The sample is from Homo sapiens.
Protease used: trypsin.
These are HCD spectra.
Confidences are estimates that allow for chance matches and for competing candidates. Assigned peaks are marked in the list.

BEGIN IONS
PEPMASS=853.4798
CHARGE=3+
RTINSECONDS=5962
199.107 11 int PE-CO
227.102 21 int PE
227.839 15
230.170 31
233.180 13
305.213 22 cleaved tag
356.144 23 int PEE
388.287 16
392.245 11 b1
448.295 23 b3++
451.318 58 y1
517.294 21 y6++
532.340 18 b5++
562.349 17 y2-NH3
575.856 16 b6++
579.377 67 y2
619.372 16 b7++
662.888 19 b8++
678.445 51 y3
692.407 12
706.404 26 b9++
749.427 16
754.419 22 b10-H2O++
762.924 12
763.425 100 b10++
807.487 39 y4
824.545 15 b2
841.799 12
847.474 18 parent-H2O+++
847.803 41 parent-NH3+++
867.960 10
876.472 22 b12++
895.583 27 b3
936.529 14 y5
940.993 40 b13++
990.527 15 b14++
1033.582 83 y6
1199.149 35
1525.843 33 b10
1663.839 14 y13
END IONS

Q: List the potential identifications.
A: (tmtpro)-SK(tmtpro)APASSSSNPEEVQK(tmtpro) - confident, 99%

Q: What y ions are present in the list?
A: y1, y2, y3, y4, y5, y6 and y13.

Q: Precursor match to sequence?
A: Theory gives m/z 853.4796; the error is then +0.2 ppm.

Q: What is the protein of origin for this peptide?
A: Kanadaptin (SLC4A1AP, Q9BWU0), residues 33 to 48.

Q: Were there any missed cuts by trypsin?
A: The peptide has 1, after K2.